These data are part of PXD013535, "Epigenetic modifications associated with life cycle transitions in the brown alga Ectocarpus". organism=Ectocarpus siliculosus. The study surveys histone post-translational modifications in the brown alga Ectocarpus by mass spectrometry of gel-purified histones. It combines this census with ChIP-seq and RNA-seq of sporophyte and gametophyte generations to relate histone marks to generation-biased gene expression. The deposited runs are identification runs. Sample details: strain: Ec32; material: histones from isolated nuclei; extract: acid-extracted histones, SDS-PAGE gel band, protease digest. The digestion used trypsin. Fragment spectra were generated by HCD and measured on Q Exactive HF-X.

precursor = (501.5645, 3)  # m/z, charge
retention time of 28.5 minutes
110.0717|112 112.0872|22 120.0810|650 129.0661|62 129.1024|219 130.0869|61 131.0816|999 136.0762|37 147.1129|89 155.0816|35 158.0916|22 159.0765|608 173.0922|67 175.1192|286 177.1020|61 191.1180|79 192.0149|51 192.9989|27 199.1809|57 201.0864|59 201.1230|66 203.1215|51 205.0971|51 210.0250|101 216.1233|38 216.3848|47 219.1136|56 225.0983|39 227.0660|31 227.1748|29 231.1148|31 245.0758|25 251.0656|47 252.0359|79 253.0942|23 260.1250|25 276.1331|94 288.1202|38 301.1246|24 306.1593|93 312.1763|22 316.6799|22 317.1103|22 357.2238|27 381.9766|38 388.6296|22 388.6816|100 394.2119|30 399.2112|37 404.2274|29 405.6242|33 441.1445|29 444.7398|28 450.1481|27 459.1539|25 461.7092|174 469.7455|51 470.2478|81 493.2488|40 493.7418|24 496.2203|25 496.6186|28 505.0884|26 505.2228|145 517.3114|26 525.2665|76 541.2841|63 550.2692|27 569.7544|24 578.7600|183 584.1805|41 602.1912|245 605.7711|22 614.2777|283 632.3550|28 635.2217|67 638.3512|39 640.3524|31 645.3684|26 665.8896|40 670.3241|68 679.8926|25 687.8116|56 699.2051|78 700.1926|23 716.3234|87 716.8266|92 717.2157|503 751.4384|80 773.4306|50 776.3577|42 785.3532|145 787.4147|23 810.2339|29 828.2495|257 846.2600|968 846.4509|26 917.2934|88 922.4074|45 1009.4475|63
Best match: AGFAFSHDEAASHR (firm, 99%)
Elemental formula: C65H91N21O21; Theoretical neutral mass: 1501.6698 Da; Backbone bonds with an ion: 13 of 13; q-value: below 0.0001; Organism: Ectocarpus siliculosus
Peak assignments:
175.1192 y1
312.1763 y2
399.2112 y3
470.2478 y4
541.2841 y5
670.3241 y6
785.3532 y7
922.4074 y8
461.7092 y8++
1009.4475 y9
505.2228 y9++
578.7600 y10++
614.2777 y11++
687.8116 y12++
716.3234 y13++
129.0661 b2
276.1331 b3
158.0916 y1-NH3
496.2203 y9-H2O++
569.7544 y10-H2O++
605.7711 y11-NH3++
110.0717 immonium H
112.0872 immonium R-NH3
120.0810 immonium F
716.8266 y13++ M+1